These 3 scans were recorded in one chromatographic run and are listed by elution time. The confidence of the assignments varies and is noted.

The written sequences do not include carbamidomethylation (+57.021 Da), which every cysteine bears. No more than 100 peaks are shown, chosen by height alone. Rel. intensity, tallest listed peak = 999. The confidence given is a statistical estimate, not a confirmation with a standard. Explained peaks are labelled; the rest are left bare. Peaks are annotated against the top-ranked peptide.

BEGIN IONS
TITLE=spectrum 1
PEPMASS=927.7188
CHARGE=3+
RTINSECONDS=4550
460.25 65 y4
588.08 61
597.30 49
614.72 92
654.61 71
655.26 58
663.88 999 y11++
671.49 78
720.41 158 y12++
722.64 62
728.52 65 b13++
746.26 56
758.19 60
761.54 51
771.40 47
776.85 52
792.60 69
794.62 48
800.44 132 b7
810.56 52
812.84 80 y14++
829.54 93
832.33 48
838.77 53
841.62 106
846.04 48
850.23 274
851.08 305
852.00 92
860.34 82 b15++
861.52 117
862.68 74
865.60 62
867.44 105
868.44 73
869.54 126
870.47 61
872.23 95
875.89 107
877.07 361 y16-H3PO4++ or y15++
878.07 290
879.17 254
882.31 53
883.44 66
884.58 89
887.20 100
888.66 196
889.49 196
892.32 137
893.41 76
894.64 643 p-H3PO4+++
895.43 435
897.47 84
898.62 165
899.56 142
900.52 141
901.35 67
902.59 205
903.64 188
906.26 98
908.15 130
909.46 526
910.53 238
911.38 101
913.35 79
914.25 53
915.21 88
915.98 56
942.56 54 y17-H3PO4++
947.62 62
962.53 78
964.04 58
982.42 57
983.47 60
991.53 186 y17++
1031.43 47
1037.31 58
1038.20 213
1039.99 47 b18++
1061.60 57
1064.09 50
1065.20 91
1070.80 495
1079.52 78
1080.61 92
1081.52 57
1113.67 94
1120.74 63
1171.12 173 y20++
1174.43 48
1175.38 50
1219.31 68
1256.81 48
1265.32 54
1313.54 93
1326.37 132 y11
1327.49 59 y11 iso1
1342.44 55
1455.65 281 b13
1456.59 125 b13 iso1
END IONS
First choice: VDIITEEMPENALPS[Phospho]DEDDKDPND
Confidence: 0.99

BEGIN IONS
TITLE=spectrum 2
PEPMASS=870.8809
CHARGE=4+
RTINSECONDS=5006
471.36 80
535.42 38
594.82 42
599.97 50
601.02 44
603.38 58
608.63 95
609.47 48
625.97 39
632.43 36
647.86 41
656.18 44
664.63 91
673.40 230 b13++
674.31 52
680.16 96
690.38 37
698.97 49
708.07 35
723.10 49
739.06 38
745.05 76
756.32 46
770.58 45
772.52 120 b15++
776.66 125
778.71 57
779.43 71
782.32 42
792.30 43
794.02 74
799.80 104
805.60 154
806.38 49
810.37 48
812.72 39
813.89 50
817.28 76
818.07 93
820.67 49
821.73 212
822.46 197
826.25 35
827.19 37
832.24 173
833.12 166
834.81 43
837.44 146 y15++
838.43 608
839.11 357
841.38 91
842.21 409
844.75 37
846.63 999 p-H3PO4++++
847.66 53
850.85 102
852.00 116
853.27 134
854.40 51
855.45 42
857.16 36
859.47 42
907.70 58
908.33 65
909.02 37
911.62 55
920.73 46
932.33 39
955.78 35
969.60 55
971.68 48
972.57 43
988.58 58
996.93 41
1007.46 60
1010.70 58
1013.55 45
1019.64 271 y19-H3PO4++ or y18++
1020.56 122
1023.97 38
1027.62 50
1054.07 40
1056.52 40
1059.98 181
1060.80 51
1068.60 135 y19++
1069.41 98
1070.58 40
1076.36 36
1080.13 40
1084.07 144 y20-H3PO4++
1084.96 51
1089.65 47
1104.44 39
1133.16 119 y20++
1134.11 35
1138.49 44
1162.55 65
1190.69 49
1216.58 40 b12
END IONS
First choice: RDTSSNDINGGVEPTPS[Phospho]TVST[Phospho]PS[Phospho]PSADLLGLR
Confidence: 0.15
Alternative assignments: RDTSSNDINGGVEPTPS[Phospho]TVS[Phospho]TPS[Phospho]PSADLLGLR (0.10); RDTSSNDINGGVEPT[Phospho]PSTVST[Phospho]PS[Phospho]PSADLLGLR (0.05)
Same sequence; the site is what is uncertain.

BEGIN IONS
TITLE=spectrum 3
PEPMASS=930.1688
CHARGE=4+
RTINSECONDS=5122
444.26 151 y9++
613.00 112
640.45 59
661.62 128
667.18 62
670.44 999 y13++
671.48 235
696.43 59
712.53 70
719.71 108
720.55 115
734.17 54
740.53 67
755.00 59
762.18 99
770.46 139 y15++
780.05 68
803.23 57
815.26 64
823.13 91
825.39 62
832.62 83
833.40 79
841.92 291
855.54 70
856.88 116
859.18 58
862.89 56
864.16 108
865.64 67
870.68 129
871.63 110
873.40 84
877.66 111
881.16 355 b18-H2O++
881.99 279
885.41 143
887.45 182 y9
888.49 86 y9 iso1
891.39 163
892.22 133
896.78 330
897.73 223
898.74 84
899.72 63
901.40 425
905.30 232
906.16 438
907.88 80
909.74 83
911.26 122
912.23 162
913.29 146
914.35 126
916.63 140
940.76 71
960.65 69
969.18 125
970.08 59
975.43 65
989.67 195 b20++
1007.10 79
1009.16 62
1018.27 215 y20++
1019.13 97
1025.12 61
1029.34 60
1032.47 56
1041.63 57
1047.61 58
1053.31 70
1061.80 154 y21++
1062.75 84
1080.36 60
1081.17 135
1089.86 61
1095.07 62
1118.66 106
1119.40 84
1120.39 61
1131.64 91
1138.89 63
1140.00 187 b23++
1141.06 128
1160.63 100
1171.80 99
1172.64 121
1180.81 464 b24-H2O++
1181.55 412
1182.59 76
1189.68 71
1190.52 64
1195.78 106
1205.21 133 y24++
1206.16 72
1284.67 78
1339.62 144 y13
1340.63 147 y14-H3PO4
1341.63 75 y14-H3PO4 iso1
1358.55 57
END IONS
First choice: VGLVEDS[Phospho]PSTAGDGDDSPVVSLTVPSTS[Phospho]PPSSSGLSR picked at isotope +1
Confidence: 0.55
Alternative assignments: VGLVEDS[Phospho]PSTAGDGDDSPVVSLTVPS[Phospho]TSPPSSSGLSR picked at isotope +1 (0.05); VGLVEDS[Phospho]PSTAGDGDDSPVVSLTVPST[Phospho]SPPSSSGLSR picked at isotope +1 (0.05); VGLVEDSPS[Phospho]TAGDGDDSPVVSLTVPSTS[Phospho]PPSSSGLSR picked at isotope +1 (0.05)
Same sequence; the site is what is uncertain.

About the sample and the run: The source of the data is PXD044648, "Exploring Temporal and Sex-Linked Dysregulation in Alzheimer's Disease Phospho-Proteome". Organism(s): Mus musculus. Recorded for this sample: material: hippocampus; time: 9 months of age; extract: TiO2-enriched phosphopeptides. Cleavage enzyme: trypsin. The instrument in this experiment was LTQ Orbitrap Elite; ions were fragmented by CID. The fragment scans are low resolution (about ±0.5 m/z).